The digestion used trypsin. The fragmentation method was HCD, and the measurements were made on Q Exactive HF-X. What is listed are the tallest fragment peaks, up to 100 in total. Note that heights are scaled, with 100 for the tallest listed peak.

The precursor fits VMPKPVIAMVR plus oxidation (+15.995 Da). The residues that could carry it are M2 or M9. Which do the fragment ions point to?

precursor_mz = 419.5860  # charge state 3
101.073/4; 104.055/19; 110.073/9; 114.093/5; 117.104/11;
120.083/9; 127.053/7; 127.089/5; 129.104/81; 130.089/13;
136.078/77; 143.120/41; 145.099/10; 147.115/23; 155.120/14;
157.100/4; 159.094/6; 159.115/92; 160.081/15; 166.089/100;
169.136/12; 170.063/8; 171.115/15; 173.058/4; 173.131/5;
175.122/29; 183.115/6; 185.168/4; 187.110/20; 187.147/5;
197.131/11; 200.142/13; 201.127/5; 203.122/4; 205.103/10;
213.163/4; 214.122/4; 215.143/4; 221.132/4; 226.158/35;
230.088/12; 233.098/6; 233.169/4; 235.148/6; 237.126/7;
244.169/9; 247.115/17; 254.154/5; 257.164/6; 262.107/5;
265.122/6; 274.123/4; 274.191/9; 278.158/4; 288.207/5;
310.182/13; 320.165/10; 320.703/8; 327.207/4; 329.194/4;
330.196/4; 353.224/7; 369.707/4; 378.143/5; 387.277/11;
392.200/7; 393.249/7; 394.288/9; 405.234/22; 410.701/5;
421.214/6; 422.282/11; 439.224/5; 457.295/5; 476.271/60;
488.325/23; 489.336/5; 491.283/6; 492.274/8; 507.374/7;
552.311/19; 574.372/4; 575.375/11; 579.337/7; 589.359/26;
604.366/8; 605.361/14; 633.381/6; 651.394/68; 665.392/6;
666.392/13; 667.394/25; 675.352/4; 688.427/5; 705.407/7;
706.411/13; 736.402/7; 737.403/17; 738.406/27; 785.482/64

It sits on M2: VM(ox)PKPVIAMVR. A modification at M2 accounts for y4 at 476.271, y5 at 589.359 and y7 at 785.482, whereas one at M9 does not.

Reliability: secure
Matched peaks:
m/z 104.06: immonium M
m/z 175.12: y1
m/z 183.12: b2-CH4SO
m/z 203.12: y3++
m/z 247.12: b2
m/z 257.16: y2-NH3
m/z 274.19: y2
m/z 393.25: y7++
m/z 405.23: y3
m/z 457.30: y8++
m/z 476.27: y4
m/z 579.34: y10++
m/z 589.36: y5
m/z 688.43: y6
m/z 785.48: y7